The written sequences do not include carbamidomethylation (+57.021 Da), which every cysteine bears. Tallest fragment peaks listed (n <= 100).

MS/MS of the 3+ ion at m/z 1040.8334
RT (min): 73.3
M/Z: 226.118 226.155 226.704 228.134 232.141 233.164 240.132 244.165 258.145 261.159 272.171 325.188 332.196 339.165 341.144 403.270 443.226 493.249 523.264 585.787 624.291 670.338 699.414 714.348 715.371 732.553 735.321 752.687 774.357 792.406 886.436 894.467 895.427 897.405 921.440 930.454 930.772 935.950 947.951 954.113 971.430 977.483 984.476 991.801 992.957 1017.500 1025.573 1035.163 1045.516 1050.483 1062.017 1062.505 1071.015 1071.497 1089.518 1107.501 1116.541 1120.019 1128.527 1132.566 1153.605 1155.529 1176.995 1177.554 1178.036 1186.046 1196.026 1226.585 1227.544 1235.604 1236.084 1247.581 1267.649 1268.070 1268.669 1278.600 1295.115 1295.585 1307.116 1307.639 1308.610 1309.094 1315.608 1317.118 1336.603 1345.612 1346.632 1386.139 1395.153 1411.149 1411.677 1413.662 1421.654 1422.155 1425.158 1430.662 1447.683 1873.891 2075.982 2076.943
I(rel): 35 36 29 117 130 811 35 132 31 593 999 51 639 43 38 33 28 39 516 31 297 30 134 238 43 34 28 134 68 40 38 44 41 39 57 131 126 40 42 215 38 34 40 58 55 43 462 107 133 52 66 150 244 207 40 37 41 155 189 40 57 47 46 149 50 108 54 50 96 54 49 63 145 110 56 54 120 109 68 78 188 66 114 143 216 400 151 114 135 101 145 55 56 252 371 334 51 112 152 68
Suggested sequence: FIAVGYVDDTQFVRFDSDAASQRMEPR
Confidence: 0.90
Modified residues: none
Elemental formula: C137H206N38O44S
Calculated mass: 3119.4771 Da
Precursor mass error: +0.4 ppm
Intensity explained: 62%
Cleavages seen: 12 of 26
Precursor neutral mass: 3119.478 Da
Residues the ladder does not order: Y6-V7, T10-D16, S17-D18, A19-R23, M24-E25, P26-R27
Interpreted peaks:
  228.134 internal AVG
  233.164 a2
  261.159 b2
  272.171 y2
  332.196 b3
  443.226 y7-H2O²⁺
  523.264 y9²⁺
  624.291 y11²⁺
  670.338 y5-H2O
  947.951 y16-NH3²⁺
  954.113 y25³⁺
  991.801 y26³⁺
  1035.163 parent-NH3³⁺
  1045.516 y9
  1062.017 y18-H2O²⁺
  1062.505 y18-NH3²⁺
  1071.015 y18²⁺
  1120.019 y19-NH3²⁺
  1128.527 y19²⁺
  1186.046 y20²⁺
  1226.585 y21-H2O²⁺
  1247.581 y11
  1295.115 b23²⁺
  1308.610 y22-NH3²⁺
  1317.118 y22²⁺
  1336.603 y23-H2O²⁺
  1345.612 y23²⁺
  1386.139 y24-H2O²⁺
  1395.153 y24²⁺
  1421.654 y25-H2O²⁺
  1422.155 y25-NH3²⁺
  1425.158 b25²⁺
  1430.662 y25²⁺
  1873.891 b16
  2075.982 b18

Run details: The sample is from Homo sapiens. Conditions of this sample: clinical group: rheumatoid arthritis; material: CD14+ monocytes; method: LC-MS/MS Q Exactive. The peptides result from digestion with trypsin. Ions fragmented via HCD.